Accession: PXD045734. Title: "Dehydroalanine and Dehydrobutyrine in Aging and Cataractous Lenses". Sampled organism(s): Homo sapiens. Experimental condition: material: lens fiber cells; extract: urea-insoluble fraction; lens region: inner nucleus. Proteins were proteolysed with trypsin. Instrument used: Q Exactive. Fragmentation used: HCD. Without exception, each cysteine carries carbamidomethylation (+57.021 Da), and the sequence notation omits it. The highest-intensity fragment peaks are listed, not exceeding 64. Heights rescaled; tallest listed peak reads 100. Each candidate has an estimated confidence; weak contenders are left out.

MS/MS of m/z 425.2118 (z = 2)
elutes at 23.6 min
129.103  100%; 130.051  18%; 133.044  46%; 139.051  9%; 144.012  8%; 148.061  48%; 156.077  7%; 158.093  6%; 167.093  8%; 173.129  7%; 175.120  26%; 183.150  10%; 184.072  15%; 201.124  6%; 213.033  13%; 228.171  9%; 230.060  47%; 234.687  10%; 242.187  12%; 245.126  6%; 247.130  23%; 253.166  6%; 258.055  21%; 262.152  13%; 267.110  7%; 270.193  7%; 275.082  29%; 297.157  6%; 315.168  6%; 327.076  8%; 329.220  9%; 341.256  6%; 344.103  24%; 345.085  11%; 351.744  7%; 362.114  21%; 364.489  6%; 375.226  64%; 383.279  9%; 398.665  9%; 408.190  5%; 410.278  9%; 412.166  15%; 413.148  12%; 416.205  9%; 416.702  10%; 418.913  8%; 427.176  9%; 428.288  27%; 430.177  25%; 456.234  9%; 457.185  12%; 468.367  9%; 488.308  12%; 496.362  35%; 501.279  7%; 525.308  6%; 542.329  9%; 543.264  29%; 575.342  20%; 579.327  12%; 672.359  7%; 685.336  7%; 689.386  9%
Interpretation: CNSIKVE - very high, 99%
Calculated mass: 848.4062 Da
Share of listed intensity explained: 44%
Backbone bonds with an ion: 6 of 6
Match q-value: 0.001
From protein: Gamma-crystallin S (CRYGS, P22914)
Species: Homo sapiens
Order not fixed by the main ion series: none
Assigned peaks:
375.226 → y3
148.061 → y1
133.044 → a1
275.082 → b2
428.288 → internal SIKV
344.103 → b3-H2O
247.130 → y2
258.055 → b2-NH3
362.114 → b3
575.342 → y5
130.051 → y1-H2O
457.185 → b4-H2O
488.308 → y4
345.085 → b3-NH3
416.702 → precursor-NH3^2
416.205 → precursor-H2O^2
329.220 → internal SIK
689.386 → y6
672.359 → y6-NH3
685.336 → b6-NH3
341.256 → internal IKV
315.168 → internal NSI
297.157 → internal NSI-H2O